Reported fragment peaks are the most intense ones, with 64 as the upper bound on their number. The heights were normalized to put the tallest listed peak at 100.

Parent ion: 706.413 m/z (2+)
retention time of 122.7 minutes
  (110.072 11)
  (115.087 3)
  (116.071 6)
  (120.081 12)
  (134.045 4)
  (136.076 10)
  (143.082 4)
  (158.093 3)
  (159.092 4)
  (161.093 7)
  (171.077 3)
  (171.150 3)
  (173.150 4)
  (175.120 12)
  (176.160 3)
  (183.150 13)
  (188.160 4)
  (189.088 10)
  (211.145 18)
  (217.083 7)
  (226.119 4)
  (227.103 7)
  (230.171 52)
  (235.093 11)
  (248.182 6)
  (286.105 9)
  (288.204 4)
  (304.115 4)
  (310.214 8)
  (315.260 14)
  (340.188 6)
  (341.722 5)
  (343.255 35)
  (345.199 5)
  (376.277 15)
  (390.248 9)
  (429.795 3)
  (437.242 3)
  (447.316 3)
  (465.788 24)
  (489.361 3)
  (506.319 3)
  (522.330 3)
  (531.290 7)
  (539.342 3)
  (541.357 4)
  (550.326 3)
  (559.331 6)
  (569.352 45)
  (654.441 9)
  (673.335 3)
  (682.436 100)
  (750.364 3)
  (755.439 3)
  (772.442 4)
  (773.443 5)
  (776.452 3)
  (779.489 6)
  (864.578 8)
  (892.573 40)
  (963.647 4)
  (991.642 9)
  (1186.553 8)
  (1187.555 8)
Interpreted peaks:
mz,ion
134.045,y1 +D
235.093,y2 +T
343.255,b1 +[TMT6plex]-I
569.352,b3 +PE
682.436,b4 +I
779.489,b5 +P
892.573,b6 +L
991.642,b7 +V
217.083,y2-18
304.115,y3-18
315.260,a1
541.357,a3
654.441,a4
864.578,a6
963.647,a7
161.093,ST-28 internal
171.077,ST-18 internal
183.150,IP-28 internal
189.088,ST internal
211.145,IP internal
227.103,PE internal
310.214,PLV internal
340.188,PEI internal
437.242,PEIP internal
550.326,PEIPL internal
230.171,whole tag
Proposed sequence: [TMT6plex]-IPEIPLVVSTD
Chance of being right: 99%
Elemental formula: C62[13C]4H111N12[15N]O20 | Cleavages seen: 8 of 10 | Termini: one end was not made by the enzyme | Order not shown by the fragments: P2-E3, V8-S9

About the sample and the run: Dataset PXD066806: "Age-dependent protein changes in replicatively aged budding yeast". The sample analysed here came from Saccharomyces cerevisiae. Sample details: strain: BY4743 (diploid); material: isolated nuclei. Digestion: trypsin. The mass spectrometer used for acquisition was Q Exactive.